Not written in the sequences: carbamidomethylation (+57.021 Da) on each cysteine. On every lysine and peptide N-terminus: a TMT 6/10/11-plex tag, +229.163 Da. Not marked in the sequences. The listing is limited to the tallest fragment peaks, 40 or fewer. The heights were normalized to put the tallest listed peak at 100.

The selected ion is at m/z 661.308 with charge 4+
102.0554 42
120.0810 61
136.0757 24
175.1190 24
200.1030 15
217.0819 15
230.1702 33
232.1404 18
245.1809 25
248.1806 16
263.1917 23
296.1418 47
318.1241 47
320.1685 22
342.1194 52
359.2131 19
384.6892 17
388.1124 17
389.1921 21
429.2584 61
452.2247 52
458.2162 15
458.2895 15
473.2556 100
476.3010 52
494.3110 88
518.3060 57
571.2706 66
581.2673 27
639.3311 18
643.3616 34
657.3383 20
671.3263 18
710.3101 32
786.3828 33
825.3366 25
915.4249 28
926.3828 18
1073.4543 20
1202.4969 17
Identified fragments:
175.1190  y1 +R
232.1404  y2 +G
452.2247  y4 +GY
581.2673  y5 +E
710.3101  y6 +E
825.3366  y7 +D
926.3828  y8 +T
1073.4543  y9 +F
1202.4969  y10 +E
359.2131  b1 +E
473.2556  b2 +N
657.3383  b4 +PS
786.3828  b5 +E
915.4249  b6 +E
639.3311  b4-18
200.1030  internal AQ
217.0819  internal SE
102.0554  Imm-E
120.0810  Imm-F
136.0757  Imm-Y
230.1702  tag ion
Proposed peptide: ENPSEEAQNLVEFTDEEGYGR (confidence 0.90)
Modified residues: only the fixed ones | Formula: C109[13C]4H169N28[15N]O44 | Monoisotopic mass: 2641.1983 Da | Share of listed intensity explained: 48% | Cleavages seen: 14 of 20 | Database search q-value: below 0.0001 | Protein match: Splicing factor 3A subunit 3 (Sf3a3, Q9D554) | Protein's organism: Mus musculus | Precursor neutral mass: 2641.203 Da | Order not fixed by the main ion series: P3-S4, A7-V11, G18-Y19

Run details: The sample was obtained from Mus musculus. Conditions of this sample: material: CD4+ T cell blasts; extract: streptavidin affinity purification; mixed: p110δ-AviTag vs control pull-down, unstimulated vs TCR-stimulated. Enzymatic digestion was performed using trypsin. The measurements used Q Exactive Plus as the mass spectrometer and HCD for fragmentation.